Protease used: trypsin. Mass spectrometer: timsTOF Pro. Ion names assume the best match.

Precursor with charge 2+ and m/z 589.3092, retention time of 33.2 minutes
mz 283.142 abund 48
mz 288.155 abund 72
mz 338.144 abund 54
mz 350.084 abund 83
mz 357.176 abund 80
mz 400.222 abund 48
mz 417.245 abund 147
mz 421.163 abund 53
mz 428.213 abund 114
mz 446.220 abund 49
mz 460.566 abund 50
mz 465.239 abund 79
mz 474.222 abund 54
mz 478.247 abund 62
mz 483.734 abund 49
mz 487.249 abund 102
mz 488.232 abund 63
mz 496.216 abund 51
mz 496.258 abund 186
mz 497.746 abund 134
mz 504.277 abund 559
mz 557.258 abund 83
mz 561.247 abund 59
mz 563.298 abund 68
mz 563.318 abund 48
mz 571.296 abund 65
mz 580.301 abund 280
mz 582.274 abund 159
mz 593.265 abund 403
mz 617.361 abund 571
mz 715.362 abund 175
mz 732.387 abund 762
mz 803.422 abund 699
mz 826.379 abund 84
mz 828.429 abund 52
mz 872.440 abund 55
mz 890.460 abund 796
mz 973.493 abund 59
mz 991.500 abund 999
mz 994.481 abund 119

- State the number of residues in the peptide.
  Number of residues: 11.

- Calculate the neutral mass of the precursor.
  The value is 1176.604 Da, the product of (m/z − 1.00728) and 2.

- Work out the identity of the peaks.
  417.245: y3+ +LER | 504.277: y4+ +S | 617.361: y5+ +L | 732.387: y6+ +D | 803.422: y7+ +A | 890.460: y8+ +S | 991.500: y9+ +T | 496.258: y9++ | 288.155: b3+ +SVT | 446.220: b5+ +SA | 561.247: b6+ +D | 400.222: y3-NH3+ | 487.249: y4-NH3+ | 715.362: y6-NH3+ | 872.440: y8-H2O+ | 973.493: y9-H2O+ | 357.176: b4-H2O+ | 428.213: b5-H2O+ | 580.301: precursor-H2O++

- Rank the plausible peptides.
  - SVTSADLSLER | 99%